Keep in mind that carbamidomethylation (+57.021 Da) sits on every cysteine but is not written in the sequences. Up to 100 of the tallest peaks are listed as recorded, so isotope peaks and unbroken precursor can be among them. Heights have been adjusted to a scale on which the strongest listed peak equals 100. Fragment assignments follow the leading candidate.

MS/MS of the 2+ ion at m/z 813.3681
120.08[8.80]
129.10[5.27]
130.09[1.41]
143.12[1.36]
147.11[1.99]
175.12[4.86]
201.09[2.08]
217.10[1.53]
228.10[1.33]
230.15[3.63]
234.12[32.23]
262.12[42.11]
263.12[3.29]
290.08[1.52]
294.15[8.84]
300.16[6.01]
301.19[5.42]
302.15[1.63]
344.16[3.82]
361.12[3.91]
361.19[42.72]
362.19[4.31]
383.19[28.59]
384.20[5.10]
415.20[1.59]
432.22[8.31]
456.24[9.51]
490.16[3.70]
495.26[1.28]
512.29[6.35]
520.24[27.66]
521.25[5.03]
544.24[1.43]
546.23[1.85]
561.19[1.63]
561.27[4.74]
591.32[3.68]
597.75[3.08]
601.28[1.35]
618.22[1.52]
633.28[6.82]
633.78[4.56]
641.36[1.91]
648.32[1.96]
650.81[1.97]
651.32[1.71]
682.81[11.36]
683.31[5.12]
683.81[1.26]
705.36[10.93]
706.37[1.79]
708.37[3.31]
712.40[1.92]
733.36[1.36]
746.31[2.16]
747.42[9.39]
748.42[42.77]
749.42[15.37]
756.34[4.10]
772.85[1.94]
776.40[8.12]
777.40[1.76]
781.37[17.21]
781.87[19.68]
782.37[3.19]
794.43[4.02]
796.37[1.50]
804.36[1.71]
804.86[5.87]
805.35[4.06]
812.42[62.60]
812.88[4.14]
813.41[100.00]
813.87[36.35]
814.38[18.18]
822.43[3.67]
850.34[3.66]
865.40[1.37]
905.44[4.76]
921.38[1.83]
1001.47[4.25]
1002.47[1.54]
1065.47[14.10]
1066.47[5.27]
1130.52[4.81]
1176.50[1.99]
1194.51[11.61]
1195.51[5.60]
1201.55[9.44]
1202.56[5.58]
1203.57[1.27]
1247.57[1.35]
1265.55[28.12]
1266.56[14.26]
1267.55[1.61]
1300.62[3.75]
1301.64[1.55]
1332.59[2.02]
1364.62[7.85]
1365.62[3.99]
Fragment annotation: 147.11 -> y1; 294.15 -> y2; 520.24 -> y4; 705.36 -> y6; 776.40 -> y7; 905.44 -> y8; 1065.47 -> y9; 1194.51 -> y10; 597.75 -> y10^2+; 1265.55 -> y11; 633.28 -> y11^2+; 1364.62 -> y12; 682.81 -> y12^2+; 756.34 -> y13^2+; 262.12 -> b2; 361.19 -> b3; 432.22 -> b4; 561.27 -> b5; 850.34 -> b7; 921.38 -> b8; 1332.59 -> b12; 129.10 -> y1-18; 130.09 -> y1-17; 230.15 -> y2-64; 456.24 -> y4-64; 641.36 -> y6-64; 712.40 -> y7-64; 1001.47 -> y9-64; 1130.52 -> y10-64; 1176.50 -> y10-18; 1201.55 -> y11-64; 601.28 -> y11-64^2+; 1300.62 -> y12-64; 650.81 -> y12-64^2+; 344.16 -> b3-17; 415.20 -> b4-17; 544.24 -> b5-17; 234.12 -> a2; 781.37 -> p-64^2+; 804.36 -> p-18^2+; 201.09 -> internal AE; 290.08 -> internal EC; 300.16 -> internal VAE; 361.12 -> internal AEC; 490.16 -> internal AECE; 120.08 -> F immonium; 263.12 -> b2 isotope; 362.19 -> b3 isotope; 521.25 -> y4 isotope; 633.78 -> y11^2+ isotope; 683.31 -> y12^2+ isotope; 683.81 -> y12^2+ 2nd isotope; 706.37 -> y6 isotope; 777.40 -> y7 isotope; 781.87 -> p-64^2+ isotope; 782.37 -> p-64^2+ 2nd isotope; 1002.47 -> y9-64 isotope; 1066.47 -> y9 isotope; 1195.51 -> y10 isotope; 1202.56 -> y11-64 isotope; 1203.57 -> y11-64 2nd isotope; 1266.56 -> y11 isotope; 1267.55 -> y11 2nd isotope; 1365.62 -> y12 isotope
Best hit: NFVAECEAGKPEM[Oxidation]K
Conf.: 99%
Formula: C68H108N18O24S2 | Calculated mass: 1624.7225 Da | Intensity explained: 55% | Backbone bonds with an ion: 11 of 13 | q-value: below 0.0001 | Neutral mass: 1624.722 Da | Order not fixed by the main ion series: G9-K10, P11-E12

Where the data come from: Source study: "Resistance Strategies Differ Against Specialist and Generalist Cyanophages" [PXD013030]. Conditions of this sample: organism: Synechococcus; treatment: cyanophage infection. Digestion enzyme: trypsin. Setup: Q Exactive, HCD.